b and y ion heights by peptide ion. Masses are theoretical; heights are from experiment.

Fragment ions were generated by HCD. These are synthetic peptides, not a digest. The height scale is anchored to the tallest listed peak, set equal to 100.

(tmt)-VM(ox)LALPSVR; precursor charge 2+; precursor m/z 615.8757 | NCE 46
'175.119' '100' y1
'274.187' '16' y2
'329.239' '60' b1
'361.219' '3' y3
'458.272' '45' y4
'476.274' '19' b2
'571.356' '14' y5
'589.358' '20' b3
'642.393' '28' y6
'660.395' '21' b4
'755.477' '23' y7
'773.479' '9' b5

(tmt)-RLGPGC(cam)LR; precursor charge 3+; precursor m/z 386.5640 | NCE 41
'175.119' '100' y1
'193.639' '27' b1++
'278.692' '11' b3++
'288.203' '17' y2
'301.658' '13' y5++
'327.218' '7' b4++
'355.729' '28' b5++
'386.271' '8' b1
'435.745' '7' b6++
'448.234' '16' y3
'505.255' '92' y4
'602.308' '29' y5
'659.329' '28' y6
'710.451' '4' b5
'772.413' '17' y7

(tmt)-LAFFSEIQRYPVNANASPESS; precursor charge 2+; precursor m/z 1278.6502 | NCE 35
'193.082' '4' y2
'343.254' '100' b1
'414.291' '93' b2
'419.177' '65' y4
'506.209' '14' y5
'561.360' '63' b3
'708.428' '42' b4
'742.909' '10' b10++
'791.435' '7' b11++
'795.460' '16' b5
'840.969' '10' b12++
'897.991' '15' b13++
'924.503' '46' b6
'933.509' '15' b14++
'990.531' '68' b15++
'1026.049' '44' b16++
'1037.587' '32' b7
'1069.565' '50' b17++
'1165.646' '15' b8
'1182.613' '27' b19++
'1226.129' '11' b20++
'1321.747' '18' b9
'1391.655' '8' y13
'1484.810' '12' b10
'1680.931' '5' b12
'1848.872' '6' y17

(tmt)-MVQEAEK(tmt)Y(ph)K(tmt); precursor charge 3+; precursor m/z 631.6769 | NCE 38
'361.211' '100' b1
'376.276' '38' y1
'460.279' '66' b2
'488.785' '54' y3++
'553.307' '8' y4++
'588.338' '50' b3
'588.825' '71' y5++
'619.305' '26' y2
'637.863' '34' b7++
'653.346' '16' y6++
'717.380' '57' b4
'759.377' '13' b8++
'766.910' '56' y8++
'788.417' '23' b5
'917.460' '21' b6
'976.563' '6' y3